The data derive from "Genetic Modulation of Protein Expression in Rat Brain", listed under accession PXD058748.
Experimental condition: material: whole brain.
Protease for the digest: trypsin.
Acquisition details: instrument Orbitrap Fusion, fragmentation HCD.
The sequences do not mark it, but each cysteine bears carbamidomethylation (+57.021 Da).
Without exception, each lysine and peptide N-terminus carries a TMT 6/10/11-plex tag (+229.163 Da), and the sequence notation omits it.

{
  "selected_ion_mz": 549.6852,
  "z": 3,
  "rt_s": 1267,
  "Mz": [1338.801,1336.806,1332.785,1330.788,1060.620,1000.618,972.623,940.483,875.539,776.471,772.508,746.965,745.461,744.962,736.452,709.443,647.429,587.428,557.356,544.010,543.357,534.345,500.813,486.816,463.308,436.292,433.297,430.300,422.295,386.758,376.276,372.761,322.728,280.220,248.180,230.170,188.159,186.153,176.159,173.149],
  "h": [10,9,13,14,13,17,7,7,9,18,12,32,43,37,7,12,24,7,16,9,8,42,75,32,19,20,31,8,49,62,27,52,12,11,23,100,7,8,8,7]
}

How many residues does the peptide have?
The peptide is 9 residues long.

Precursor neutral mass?
In daltons, 1646.034, from (m/z − 1.00728) × 3.

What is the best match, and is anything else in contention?
KGQVELTGK
Certainty: confident, 99%
Alternative assignments: none close

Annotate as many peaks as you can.
whole tag = 230.170; b5²⁺ = 500.813; b3²⁺ = 386.758; y3 = 534.345; y2 = 433.297; y1 = 376.276; y4 = 647.429; b4²⁺ = 436.292; y5 = 776.471; b5 = 1000.618; b6²⁺ = 557.356; y8 = 1060.620; b2²⁺ = 322.728; b3 = 772.508; y6 = 875.539; precursor-NH3³⁺ = 544.010; b1 = 587.428; a5 = 972.623

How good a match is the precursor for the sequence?
Computed m/z 549.6851, giving +0.1 ppm error.